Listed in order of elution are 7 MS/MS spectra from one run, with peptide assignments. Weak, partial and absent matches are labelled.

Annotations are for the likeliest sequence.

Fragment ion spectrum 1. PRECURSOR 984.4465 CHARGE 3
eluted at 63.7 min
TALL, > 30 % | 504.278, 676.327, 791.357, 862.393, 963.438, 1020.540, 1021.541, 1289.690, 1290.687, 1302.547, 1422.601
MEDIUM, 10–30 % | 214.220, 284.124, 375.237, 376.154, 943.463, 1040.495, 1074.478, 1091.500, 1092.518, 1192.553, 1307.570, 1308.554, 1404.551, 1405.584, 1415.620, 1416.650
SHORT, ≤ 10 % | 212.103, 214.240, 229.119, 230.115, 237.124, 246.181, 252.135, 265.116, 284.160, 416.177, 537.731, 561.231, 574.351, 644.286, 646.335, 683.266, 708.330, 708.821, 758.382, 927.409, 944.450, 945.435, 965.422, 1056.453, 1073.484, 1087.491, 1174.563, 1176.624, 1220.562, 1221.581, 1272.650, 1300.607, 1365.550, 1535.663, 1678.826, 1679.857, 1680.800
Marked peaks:
| m/z | ion |
|---|---|
| 212.103 | internal TQ-H2O |
| 229.119 | b2 |
| 230.115 | internal TQ |
| 284.124 | internal GPE |
| 375.237 | y3 |
| 376.154 | b3 |
| 416.177 | internal DKDG |
| 504.278 | y4 |
| 676.327 | y6 |
| 708.330 | b13(2+) |
| 791.357 | y7 |
| 862.393 | y8 |
| 945.435 | y9-H2O |
| 963.438 | y9 |
| 1073.484 | y10-H2O |
| 1074.478 | y10-NH3 |
| 1091.500 | y10 |
| 1192.553 | y11 |
| 1302.547 | b12 |
| 1307.570 | y12 |
| 1405.584 | y13-NH3 |
| 1422.601 | y13 |
Candidate: DLM(ox)GPELDKDGDLIDDTQTADGDETVR at M+1 (firm, 99%)
Explained intensity: 57% | Order taken from the database: D1-L2, G4-D12, G22-D23, T25-R27

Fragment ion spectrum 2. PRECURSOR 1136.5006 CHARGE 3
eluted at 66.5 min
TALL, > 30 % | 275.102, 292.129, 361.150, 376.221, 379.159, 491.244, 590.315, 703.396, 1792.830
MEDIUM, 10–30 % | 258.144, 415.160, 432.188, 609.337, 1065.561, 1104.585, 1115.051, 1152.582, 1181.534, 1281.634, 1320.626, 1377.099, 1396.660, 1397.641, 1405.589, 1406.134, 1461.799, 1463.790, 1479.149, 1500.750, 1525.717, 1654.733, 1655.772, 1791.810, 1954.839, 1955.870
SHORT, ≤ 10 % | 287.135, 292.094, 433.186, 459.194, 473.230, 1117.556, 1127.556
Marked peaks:
| m/z | ion |
|---|---|
| 258.144 | y2-NH3 |
| 275.102 | b2-NH3 |
| 287.135 | internal QSA |
| 292.129 | b2 |
| 361.150 | b3-H2O |
| 376.221 | y3 |
| 379.159 | b3 |
| 432.188 | b4-H2O |
| 473.230 | y4-H2O |
| 491.244 | y4 |
| 590.315 | y5 |
| 703.396 | y6 |
| 1065.561 | y9 |
| 1152.582 | y10 |
| 1281.634 | y11 |
| 1377.099 | y24(2+) |
| 1396.660 | y12 |
| 1405.589 | y25(2+) |
| 1479.149 | y26(2+) |
| 1525.717 | y13 |
| 1654.733 | y14 |
| 1791.810 | y15 |
| 1954.839 | y16 |
Candidate: YQSAFGGGASQ(deam)YAYYHEEDESSFQLVDTQK at M+1 (fair, 70%); YQSAFGGGASQYAYYHEEDESSFQLVDTQK at M+2 (speculative, 20%)
The 1 Da shift has two readings: isotope or deamidation.

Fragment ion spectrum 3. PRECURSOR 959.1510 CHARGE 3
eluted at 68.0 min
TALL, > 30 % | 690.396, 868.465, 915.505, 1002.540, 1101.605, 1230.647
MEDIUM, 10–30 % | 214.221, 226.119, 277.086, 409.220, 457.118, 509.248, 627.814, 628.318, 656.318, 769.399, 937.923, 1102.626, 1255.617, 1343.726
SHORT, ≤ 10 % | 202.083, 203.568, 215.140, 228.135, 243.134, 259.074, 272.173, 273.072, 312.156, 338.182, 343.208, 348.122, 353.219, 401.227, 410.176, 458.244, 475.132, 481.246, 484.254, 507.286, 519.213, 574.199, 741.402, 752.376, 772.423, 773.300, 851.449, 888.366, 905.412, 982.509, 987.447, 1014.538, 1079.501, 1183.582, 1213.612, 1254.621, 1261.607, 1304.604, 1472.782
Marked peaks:
| m/z | ion |
|---|---|
| 202.083 | internal NS |
| 215.140 | internal EI-CO |
| 226.119 | internal PQ |
| 243.134 | internal EI |
| 259.074 | internal M(ox)E-H2O |
| 277.086 | internal M(ox)E |
| 338.182 | y2 |
| 348.122 | internal AM(ox)E |
| 353.219 | internal PALA |
| 409.220 | y3 |
| 410.176 | b4 |
| 509.248 | b5 |
| 519.213 | internal M(ox)EIE |
| 627.814 | b12(2+) |
| 628.318 | a6 |
| 656.318 | b6 |
| 690.396 | y6 |
| 741.402 | a7 |
| 752.376 | b7-NH3 |
| 769.399 | b7 |
| 851.449 | b8-NH3 |
| 868.465 | b8 |
| 915.505 | y8 |
| 982.509 | b9 |
| 1002.540 | y9 |
| 1101.605 | y10 |
| 1183.582 | b11 |
| 1213.612 | y11-NH3 |
| 1230.647 | y11 |
| 1254.621 | b12 |
| 1255.617 | b12+i |
| 1343.726 | y12 |
| 1472.782 | y13 |
Candidate: NTHGVFLVNSNAM(ox)EIEVSPQPALAYR at M+2 (firm, 99%)
Explained intensity: 76% | Order taken from the database: N1-G4, S10-N11, P19-Q20, P21-L23, Y25-R26

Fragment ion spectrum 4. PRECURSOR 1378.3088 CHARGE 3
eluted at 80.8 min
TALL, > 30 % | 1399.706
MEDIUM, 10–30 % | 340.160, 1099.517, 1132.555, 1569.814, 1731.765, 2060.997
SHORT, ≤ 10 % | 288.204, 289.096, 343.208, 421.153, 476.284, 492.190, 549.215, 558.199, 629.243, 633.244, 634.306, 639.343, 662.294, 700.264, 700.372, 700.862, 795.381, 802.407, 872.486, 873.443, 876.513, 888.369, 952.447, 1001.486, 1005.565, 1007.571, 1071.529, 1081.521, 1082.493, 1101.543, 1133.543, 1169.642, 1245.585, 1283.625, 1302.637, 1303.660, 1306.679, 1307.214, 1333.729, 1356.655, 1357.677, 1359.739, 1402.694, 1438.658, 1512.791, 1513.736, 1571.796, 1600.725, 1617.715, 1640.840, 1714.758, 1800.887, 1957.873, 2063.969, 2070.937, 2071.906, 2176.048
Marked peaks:
| m/z | ion |
|---|---|
| 288.204 | y2 |
| 289.096 | internal C(cam)AG |
| 340.160 | internal NPQ |
| 421.153 | internal PYC(cam) |
| 476.284 | y4 |
| 492.190 | internal PYC(cam)A |
| 549.215 | internal PYC(cam)AG |
| 633.244 | internal PC(cam)NFN |
| 639.343 | y5 |
| 662.294 | internal PYC(cam)AGI |
| 802.407 | y6 |
| 873.443 | y7 |
| 952.447 | b9 |
| 1001.486 | y8 |
| 1071.529 | a10 |
| 1081.521 | b10-H2O |
| 1082.493 | b10-NH3 |
| 1099.517 | b10 |
| 1132.555 | y9 |
| 1302.637 | y11 |
| 1399.706 | y12 |
| 1512.791 | y13 |
| 1569.814 | y14 |
| 1617.715 | b14 |
| 1640.840 | y15 |
| 1714.758 | b15-NH3 |
| 1731.765 | b15 |
| 1800.887 | y16 |
| 2060.997 | y18 |
| 2070.937 | b18 |
Candidate: LQNGSVSHEFPC(cam)NFNPQNPYC(cam)AGIPGIMQAYYTSLR at M+2 (fair, 70%); LQNGSVSHEFPC(cam)NFNPQN(deam)PYC(cam)AGIPGIMQAYYTSLR at M+1 (speculative, 25%)
The 1 Da shift has two readings: isotope or deamidation.

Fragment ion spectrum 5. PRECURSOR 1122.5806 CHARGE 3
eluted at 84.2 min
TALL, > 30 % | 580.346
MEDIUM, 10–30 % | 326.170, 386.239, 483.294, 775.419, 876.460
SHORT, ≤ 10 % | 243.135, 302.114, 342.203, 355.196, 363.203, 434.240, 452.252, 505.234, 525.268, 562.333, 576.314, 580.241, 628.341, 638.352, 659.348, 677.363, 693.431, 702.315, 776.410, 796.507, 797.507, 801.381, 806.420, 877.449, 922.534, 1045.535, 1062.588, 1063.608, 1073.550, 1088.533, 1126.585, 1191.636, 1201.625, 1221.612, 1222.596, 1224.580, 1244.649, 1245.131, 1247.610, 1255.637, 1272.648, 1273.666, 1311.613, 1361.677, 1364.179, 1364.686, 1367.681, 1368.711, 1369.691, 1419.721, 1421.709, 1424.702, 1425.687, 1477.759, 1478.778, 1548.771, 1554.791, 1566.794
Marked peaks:
| m/z | ion |
|---|---|
| 243.135 | internal LE |
| 302.114 | internal DW |
| 326.170 | internal PDL |
| 342.203 | internal DLL |
| 363.203 | internal PPPA |
| 386.239 | y4 |
| 434.240 | internal PPPAA |
| 483.294 | y5 |
| 525.268 | b5 |
| 576.314 | internal PDLLH |
| 580.346 | y6 |
| 638.352 | b6 |
| 677.363 | internal PDLLHT |
| 693.431 | y7 |
| 775.419 | b7 |
| 876.460 | b8 |
| 922.534 | y10 |
| 1073.550 | y20-NH3(2+) |
| 1088.533 | b10 |
| 1126.585 | y12 |
| 1191.636 | y13-CH4SO |
| 1201.625 | b11 |
| 1221.612 | b21(2+) |
| 1244.649 | y23(2+) |
| 1255.637 | y13 |
| 1272.648 | b12 |
| 1368.711 | y14 |
| 1419.721 | b13 |
| 1548.771 | b14-H2O |
| 1554.791 | y15 |
| 1566.794 | b14 |
Candidate: AQPDLLHTPDLAFFKDWLEGM(ox)GATLPPPAAK at M+2 (firm, 99%)
Explained intensity: 68% | Order taken from the database: A1-L5, P9-D10, K15-D16, G20-M21, G22-T24, P28-K31

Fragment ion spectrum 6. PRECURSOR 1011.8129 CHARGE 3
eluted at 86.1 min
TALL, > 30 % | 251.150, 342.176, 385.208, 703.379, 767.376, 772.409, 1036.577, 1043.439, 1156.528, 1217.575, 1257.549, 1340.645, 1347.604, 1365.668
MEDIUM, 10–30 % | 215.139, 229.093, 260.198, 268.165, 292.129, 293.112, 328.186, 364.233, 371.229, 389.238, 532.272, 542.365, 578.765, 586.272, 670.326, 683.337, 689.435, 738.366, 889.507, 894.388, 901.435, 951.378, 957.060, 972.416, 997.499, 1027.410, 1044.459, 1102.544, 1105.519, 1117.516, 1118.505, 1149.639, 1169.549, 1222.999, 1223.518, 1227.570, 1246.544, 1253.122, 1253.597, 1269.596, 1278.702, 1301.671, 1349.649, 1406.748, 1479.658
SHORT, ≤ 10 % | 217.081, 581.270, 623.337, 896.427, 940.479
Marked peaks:
| m/z | ion |
|---|---|
| 217.081 | b2 |
| 260.198 | y2 |
| 371.229 | y3-H2O |
| 389.238 | y3 |
| 578.765 | b11(2+) |
| 581.270 | b6 |
| 623.337 | y5 |
| 738.366 | y6 |
| 901.435 | y7 |
| 972.416 | b9 |
| 1043.439 | b10 |
| 1117.516 | y9 |
| 1156.528 | b11 |
| 1217.575 | y21-H2O(2+) |
| 1246.544 | y10 |
| 1269.596 | b12 |
| 1340.645 | b13 |
| 1347.604 | y11 |
Candidate: SELGGHFEDAIIALTMTESEYDAYELK at M+1 (firm, 99%)
Explained intensity: 35% | Order taken from the database: S1-E2, L3-H6, F7-D9, L14-M16, S19-E20, A23-Y24, L26-K27

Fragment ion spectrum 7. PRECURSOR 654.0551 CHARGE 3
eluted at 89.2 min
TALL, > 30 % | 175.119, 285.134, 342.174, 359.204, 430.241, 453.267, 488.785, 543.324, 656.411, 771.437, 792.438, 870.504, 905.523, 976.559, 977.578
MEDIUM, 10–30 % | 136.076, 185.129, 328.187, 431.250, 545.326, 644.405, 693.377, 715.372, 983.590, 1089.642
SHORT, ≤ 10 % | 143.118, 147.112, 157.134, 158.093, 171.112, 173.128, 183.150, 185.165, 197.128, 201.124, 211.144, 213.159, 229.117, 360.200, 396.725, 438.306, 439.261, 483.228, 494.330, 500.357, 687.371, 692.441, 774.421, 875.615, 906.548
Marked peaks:
| m/z | ion |
|---|---|
| 157.134 | internal LA-CO |
| 158.093 | y1-NH3 |
| 175.119 | y1 |
| 183.150 | internal PI-CO |
| 185.129 | internal LA |
| 185.165 | internal IV-CO |
| 201.124 | internal DL-CO |
| 211.144 | internal PI |
| 213.159 | internal IV |
| 229.117 | internal DL |
| 285.134 | b2 |
| 328.187 | internal LVD |
| 342.174 | y3-NH3 |
| 359.204 | y3 |
| 396.725 | b7(2+) |
| 430.241 | y4 |
| 453.267 | b8(2+) |
| 483.228 | b4 |
| 488.785 | b9(2+) |
| 494.330 | internal PIVLA |
| 543.324 | y5 |
| 545.326 | b10(2+) |
| 656.411 | y6 |
| 693.377 | b6 |
| 771.437 | y7 |
| 774.421 | b7-H2O |
| 792.438 | b7 |
| 870.504 | y8 |
| 905.523 | b8 |
| 906.548 | y17(2+) |
| 976.559 | b9 |
| 983.590 | y9 |
| 1089.642 | b10 |
Candidate: FHPTPIVLALVDLIAPSR at M+1 (firm, 99%)
Explained intensity: 83% | Order taken from the database: P3-T4, P5-I6, P16-S17

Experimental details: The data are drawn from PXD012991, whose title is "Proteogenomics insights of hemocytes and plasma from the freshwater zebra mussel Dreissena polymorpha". Species of origin: Dreissena polymorpha. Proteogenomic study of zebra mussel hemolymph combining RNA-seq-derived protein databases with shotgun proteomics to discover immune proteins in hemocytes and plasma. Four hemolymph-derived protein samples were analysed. The protein sample was treated with trypsin for digestion. Instrument | Q Exactive.